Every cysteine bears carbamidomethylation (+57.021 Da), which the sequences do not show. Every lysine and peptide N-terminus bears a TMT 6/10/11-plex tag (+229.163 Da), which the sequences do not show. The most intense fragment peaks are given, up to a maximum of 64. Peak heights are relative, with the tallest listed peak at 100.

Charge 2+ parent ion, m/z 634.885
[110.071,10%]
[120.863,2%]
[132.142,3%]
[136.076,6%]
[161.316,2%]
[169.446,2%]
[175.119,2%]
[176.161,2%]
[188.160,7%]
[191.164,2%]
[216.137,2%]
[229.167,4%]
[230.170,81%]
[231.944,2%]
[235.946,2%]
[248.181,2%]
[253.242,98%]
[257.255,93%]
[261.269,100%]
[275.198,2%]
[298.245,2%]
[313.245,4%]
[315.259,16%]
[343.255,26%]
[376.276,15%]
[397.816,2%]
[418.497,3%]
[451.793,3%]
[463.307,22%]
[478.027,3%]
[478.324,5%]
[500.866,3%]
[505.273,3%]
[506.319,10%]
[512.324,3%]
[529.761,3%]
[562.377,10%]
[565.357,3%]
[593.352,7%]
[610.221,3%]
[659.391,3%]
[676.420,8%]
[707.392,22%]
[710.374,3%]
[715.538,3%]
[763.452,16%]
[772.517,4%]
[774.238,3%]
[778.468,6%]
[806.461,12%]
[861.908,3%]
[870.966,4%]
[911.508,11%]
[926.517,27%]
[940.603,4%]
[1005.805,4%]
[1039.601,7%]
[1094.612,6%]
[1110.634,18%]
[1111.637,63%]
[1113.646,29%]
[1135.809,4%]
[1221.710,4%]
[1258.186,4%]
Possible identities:
1. LYSNVSK (very strong)
Modifications: only the fixed ones
Calculated monoisotopic mass: 1267.7542 Da
Share of listed intensity explained: 35%
Bond coverage: 6 of 6
Protein match: Biogenesis of lysosome-related organelles complex 1 subunit 7 (MGAL_10B049821, A0A8B6GU05)
Taxon: Mytilus galloprovincialis
Neutral mass: 1267.755 Da
Ions assigned:
mz,ion
376.28,y1
463.31,y2
562.38,y3
676.42,y4
763.45,y5
926.52,y6
343.26,b1
506.32,b2
593.35,b3
707.39,b4
806.46,b5
659.39,y4-NH3
315.26,a1
478.32,a2
565.36,a3
778.47,a5
136.08,Imm-Y
230.17,tag ion

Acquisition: Sample origin: Mytilus galloprovincialis. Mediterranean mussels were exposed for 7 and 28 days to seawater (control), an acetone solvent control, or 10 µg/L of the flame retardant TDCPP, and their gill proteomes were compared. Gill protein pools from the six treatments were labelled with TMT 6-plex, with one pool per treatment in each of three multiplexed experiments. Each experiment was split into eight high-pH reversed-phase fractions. Conditions of this sample: run type: fraction series; material: gills; mixed conditions: control, solvent control (acetone) and TDCPP 10 µg/L at 7 and 28 days; extract: high pH reversed-phase peptide fraction; fraction: fraction 6. Digestion enzyme: trypsin. The data come from LTQ Orbitrap Elite.